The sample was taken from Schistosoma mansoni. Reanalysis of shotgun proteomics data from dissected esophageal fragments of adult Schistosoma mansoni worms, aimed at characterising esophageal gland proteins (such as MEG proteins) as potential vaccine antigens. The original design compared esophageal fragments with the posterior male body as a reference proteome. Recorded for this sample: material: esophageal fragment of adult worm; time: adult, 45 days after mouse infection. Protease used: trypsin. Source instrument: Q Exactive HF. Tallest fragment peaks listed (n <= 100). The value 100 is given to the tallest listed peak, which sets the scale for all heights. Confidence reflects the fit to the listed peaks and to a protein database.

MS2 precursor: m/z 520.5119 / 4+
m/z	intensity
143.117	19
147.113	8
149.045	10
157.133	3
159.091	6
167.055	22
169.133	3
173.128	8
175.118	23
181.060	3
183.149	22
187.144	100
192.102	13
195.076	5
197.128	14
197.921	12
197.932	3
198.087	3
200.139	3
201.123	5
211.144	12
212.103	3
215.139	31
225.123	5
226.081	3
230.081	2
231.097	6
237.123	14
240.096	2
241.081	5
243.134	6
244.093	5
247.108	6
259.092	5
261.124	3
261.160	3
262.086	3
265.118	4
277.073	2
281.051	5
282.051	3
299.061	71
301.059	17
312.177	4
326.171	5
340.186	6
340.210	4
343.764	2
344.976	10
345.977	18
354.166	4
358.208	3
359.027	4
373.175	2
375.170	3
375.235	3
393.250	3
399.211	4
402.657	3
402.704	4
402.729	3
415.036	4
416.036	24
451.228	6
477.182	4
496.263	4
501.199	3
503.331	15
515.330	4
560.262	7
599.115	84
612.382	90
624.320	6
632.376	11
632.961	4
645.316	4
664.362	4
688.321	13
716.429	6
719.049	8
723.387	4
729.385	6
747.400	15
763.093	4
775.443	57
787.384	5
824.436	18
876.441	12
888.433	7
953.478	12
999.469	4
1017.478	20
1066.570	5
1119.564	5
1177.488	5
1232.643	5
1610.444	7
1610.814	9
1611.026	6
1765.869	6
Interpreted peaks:
147.113 → y1
187.144 → a2
197.128 → b2-H2O
200.139 → y3-NH3^2
215.139 → b2
326.171 → b3-H2O
375.170 → int IM(+15.99)N
503.331 → y4
632.376 → y5
729.385 → y6-H2O
747.400 → y6
876.441 → y7
1119.564 → y9
1232.643 → y10
Rank 1: TLEEIM(+15.99)NLDKEDESLRK
Estimated confidence: near certain
Elemental formula: C86H147N23O34S; Share of listed intensity explained: 21%; Protein: Rho GDP-dissociation inhibitor-related (G4VK76); Stretches of unproven order: T1-L2, E3-N7, D9-K10, S14-R16
Likely co-fragmented peptide: GLYPLETVQTM(+15.99)HR (3+, m/z 520.93): y1 175.118, y2 312.177, y4 560.262, y5 688.321, y6 787.384, y7 888.433, y8 1017.478